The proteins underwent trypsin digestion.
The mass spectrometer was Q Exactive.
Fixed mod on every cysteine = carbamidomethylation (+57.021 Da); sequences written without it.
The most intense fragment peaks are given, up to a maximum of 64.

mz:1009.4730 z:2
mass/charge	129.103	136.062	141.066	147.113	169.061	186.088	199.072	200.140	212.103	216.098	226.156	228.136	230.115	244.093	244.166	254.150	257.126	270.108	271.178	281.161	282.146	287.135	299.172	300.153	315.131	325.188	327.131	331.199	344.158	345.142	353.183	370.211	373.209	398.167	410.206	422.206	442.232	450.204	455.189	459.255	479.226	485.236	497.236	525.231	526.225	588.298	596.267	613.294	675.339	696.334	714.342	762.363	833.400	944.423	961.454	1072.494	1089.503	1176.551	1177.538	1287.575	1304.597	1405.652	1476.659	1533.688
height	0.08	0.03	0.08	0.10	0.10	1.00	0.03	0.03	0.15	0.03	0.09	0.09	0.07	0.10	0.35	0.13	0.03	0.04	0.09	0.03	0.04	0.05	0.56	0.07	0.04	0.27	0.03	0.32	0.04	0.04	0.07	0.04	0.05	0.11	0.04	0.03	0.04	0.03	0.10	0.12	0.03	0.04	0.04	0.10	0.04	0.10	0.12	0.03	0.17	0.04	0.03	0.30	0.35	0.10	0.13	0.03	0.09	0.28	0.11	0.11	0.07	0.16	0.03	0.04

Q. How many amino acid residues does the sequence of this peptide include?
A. Length: 20 residues.

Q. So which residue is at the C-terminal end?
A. K = lysine.

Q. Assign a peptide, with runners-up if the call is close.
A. ANLADGATQSQQASSEQSPK
Confidence in the match: almost certain, 99%

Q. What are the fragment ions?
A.
  129.103 y1-H2O
  147.113 y1
  169.061 b2-NH3
  186.088 b2
  200.140 int. NL-CO
  212.103 int. TQ-H2O
  216.098 int. QS
  226.156 y2-H2O
  228.136 int. NL
  230.115 int. TQ
  244.093 int. ADG
  244.166 y2
  257.126 int. QQ
  271.178 a3
  281.161 b3-H2O
  282.146 b3-NH3
  287.135 int. QAS
  299.172 b3
  300.153 int. LAD
  315.131 int. ADGA
  327.131 int. SEQ-H2O
  331.199 y3
  344.158 int. QSQ
  345.142 int. SEQ
  353.183 b4-NH3
  370.211 b4
  442.232 y4-NH3
  459.255 y4
  485.236 b5
  525.231 b6-NH3
  588.298 y5
  596.267 b7-NH3
  613.294 b7
  675.339 y6
  696.334 b8-H2O
  714.342 b8
  762.363 y7
  833.400 y8
  944.423 y9-NH3
  961.454 y9
  1072.494 y10-NH3
  1089.503 y10
  1176.551 y11
  1287.575 y12-NH3
  1304.597 y12
  1405.652 y13

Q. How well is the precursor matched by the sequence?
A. m/z calculated: 1009.4747. Resulting error: -1.7 ppm.